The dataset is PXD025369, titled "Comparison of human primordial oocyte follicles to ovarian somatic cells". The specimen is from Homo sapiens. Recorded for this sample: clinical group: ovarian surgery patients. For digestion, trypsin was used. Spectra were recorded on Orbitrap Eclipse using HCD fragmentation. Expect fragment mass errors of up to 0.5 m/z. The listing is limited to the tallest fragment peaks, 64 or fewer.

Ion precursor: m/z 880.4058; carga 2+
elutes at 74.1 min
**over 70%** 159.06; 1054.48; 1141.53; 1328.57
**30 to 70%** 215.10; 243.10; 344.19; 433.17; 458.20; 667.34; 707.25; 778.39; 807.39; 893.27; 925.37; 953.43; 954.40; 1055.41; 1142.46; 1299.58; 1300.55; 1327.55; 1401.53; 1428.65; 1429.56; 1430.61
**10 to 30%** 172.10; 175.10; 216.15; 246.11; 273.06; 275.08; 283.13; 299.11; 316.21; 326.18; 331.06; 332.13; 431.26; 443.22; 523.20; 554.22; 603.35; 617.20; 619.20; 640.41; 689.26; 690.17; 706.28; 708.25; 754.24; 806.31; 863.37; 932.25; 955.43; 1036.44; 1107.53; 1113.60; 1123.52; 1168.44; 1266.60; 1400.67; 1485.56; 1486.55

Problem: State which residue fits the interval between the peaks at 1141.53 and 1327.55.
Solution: Delta = 186.02; match: tryptophan (W) (residue mass 186.08).

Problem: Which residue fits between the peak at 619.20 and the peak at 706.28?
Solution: They sit 87.08 apart, and that matches serine (S) (residue mass 87.03).

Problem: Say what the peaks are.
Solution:
- 275.08: y(4)
- 332.13: y(5)
- 433.17: y(6)
- 619.20: y(7)
- 706.28: y(8)
- 807.39: y(9)
- 954.40: y(10)
- 1266.60: y(13)
- 1429.56: y(14)
- 331.06: b(3)
- 707.25: b(6)
- 806.31: b(7)
- 953.43: b(8)
- 1054.48: b(9)
- 1141.53: b(10)
- 1327.55: b(11)
- 1428.65: b(12)
- 1485.56: b(13)
- 689.26: b(6)-H2O
- 1036.44: b(9)-H2O
- 1123.52: b(10)-H2O
- 175.10: a(2)
- 523.20: a(5)
- 778.39: a(7)
- 1400.67: a(12)
- 159.06: Imm-W
- 955.43: y(10) isotope
- 1055.41: b(9) isotope
- 1142.46: b(10) isotope
- 1430.61: y(14) isotope
- 1486.55: b(13) isotope

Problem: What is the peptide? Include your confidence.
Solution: SDQYGRVFTSWTGGGAA
Reliability: firm
Runners-up: none

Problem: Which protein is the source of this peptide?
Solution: Protease 1 (P15636, Achromobacter lyticus), residues 429 to 445.

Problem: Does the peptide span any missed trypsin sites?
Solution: It contains 1, located after R6.

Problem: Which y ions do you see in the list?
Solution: y4, y5, y6, y7, y8, y9, y10, y13 and y14.